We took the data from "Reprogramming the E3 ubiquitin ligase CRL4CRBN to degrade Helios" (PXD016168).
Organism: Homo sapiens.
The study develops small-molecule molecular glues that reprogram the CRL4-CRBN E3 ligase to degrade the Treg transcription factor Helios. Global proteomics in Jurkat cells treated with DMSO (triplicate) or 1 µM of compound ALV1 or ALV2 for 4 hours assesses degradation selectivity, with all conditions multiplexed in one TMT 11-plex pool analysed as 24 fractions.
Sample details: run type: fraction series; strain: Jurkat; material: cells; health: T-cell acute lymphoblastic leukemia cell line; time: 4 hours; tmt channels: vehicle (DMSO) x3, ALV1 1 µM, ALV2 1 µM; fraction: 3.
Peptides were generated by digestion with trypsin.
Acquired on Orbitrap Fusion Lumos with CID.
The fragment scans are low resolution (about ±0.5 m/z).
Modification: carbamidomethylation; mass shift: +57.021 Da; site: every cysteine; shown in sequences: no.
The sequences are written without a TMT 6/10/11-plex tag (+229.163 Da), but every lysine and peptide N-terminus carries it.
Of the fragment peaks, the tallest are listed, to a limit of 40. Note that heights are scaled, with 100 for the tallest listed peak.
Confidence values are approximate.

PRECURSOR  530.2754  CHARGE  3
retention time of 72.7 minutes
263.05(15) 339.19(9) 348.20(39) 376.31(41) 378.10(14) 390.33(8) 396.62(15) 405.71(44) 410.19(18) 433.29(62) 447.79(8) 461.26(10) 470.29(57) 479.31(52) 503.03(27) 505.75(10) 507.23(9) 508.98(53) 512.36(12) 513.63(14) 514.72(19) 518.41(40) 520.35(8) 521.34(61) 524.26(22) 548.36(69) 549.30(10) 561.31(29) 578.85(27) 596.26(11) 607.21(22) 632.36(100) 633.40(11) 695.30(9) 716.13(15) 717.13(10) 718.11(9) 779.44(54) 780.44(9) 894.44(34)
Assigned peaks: y1 +K (376.31) | y2 +G (433.29) | y3 +D (548.36) | y4 +M(+15.99) (695.30) | y4²⁺ (348.20) | y5²⁺ +D (405.71) | y6²⁺ +F (479.31) | y7²⁺ +A (514.72) | b3 +TMV (561.31) | b4 +A (632.36) | b5 +F (779.44) | b5²⁺ (390.33) | b6 +D (894.44) | b6²⁺ (447.79) | b7²⁺ +M(+15.99) (521.34) | b8²⁺ +D (578.85) | b9²⁺ +G (607.21) | y7-H2O²⁺ (505.75) | b7-H2O²⁺ (512.36) | precursor-H2O³⁺ (524.26) | y3 M+1 (549.30) | b4 M+1 (633.40) | b5 M+1 (780.44)
Putative peptide: TMVAFDM(+15.99)DGK
Match probability: 0.99
Molecular formula: C63[13C]8H115N13[15N]2O21S2
Bond coverage: 7 of 9
Observed mass: 1587.804 Da